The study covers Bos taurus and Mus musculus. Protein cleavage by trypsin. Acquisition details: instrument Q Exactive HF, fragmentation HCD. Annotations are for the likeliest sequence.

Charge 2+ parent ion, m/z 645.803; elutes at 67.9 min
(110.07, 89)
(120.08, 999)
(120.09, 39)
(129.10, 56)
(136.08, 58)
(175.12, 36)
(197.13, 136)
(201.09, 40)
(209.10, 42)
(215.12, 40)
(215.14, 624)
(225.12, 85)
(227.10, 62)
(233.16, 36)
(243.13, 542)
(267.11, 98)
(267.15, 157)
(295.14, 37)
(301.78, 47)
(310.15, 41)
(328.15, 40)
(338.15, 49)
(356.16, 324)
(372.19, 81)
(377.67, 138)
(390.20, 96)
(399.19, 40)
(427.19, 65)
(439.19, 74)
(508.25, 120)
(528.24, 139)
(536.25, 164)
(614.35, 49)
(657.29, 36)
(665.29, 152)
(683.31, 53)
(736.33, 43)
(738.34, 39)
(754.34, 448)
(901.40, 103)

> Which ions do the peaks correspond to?
356.16 -> y3 +HEA, 427.19 -> y4 +A, 528.24 -> y5 +T, 657.29 -> y6 +E, 754.34 -> y7 +P, 377.67 -> y7^2, 901.40 -> y8 +F, 243.13 -> b2 +EL, 390.20 -> b3 +F, 201.09 -> y2-H2O, 338.15 -> y3-H2O, 736.33 -> y7-H2O, 225.12 -> b2-H2O, 372.19 -> b3-H2O, 215.14 -> a2, 209.10 -> internal AH, 227.10 -> internal PE, 267.11 -> internal HE, 267.15 -> internal FF-CO, 295.14 -> internal FF, 328.15 -> internal PET, 399.19 -> internal PETA, 439.19 -> internal ETAH, 536.25 -> internal PETAH, 665.29 -> internal PETAHE, 110.07 -> immonium H, 120.08 -> immonium F

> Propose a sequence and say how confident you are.
ELFFPETAHEA (confidence 99%)